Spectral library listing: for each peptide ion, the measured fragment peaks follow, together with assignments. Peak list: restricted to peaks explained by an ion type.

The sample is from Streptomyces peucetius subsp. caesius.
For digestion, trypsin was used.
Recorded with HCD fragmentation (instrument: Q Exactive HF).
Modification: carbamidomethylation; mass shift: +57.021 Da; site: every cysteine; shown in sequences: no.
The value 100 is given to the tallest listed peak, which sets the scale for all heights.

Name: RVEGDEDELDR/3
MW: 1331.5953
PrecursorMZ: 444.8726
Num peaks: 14
102.0554 46 imm(E)
158.0921 16 y1-NH3
175.1190 100 y1
256.1760 20 b2
290.1465 46 y2
385.2183 27 b3
403.2284 55 y3
442.2405 23 b4
514.2675 16 y4-H2O
532.2734 35 y4
557.2660 84 b5
647.3017 26 y5
686.3074 21 b6
801.3385 31 b7
Probability: 0.99

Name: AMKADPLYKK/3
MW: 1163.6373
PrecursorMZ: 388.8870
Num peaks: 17
84.0814 48 imm(K-NH3)
86.0969 27 imm(L/I)
104.0531 6 imm(M)
129.1026 100 y1-H2O
130.0865 10 y1-NH3
136.0763 19 imm(Y)
147.1127 25 y1
175.0898 18 a2
275.2081 9 y2
315.1660 11 int(KAD)
324.7075 14 y5 2+
438.2730 19 y3
446.2056 6 int(MKAD)
517.2448 27 b5
551.3555 14 y4
614.2983 7 b6
648.4130 6 y5
Probability: 0.99

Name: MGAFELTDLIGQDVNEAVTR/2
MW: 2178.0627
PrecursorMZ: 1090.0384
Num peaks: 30
175.1192 21 y1
189.0697 19 b2
260.1065 59 b3
276.1334 14 int(GAF)
276.1665 29 y2
277.1181 39 int(FE)
330.1658 11 int(LTD)
375.2351 16 y3
390.2030 17 int(FEL)
405.1752 16 int(GAFE)
446.2724 36 y4
536.2150 16 b5
575.3156 13 y5
649.3027 13 b6
689.3614 21 y6
750.3502 9 b7
788.4281 65 y7
865.3735 22 b8
903.4543 44 y8
960.4412 14 b9-H2O
978.4662 19 b9
1031.5055 26 y9
1071.4998 16 y10-NH3
1073.5378 10 b10-H2O
1201.6178 100 y11
1314.7065 59 y12
1429.7283 59 y13
1530.7742 81 y14
1643.8654 28 y15
1772.8905 14 y16
Probability: 0.99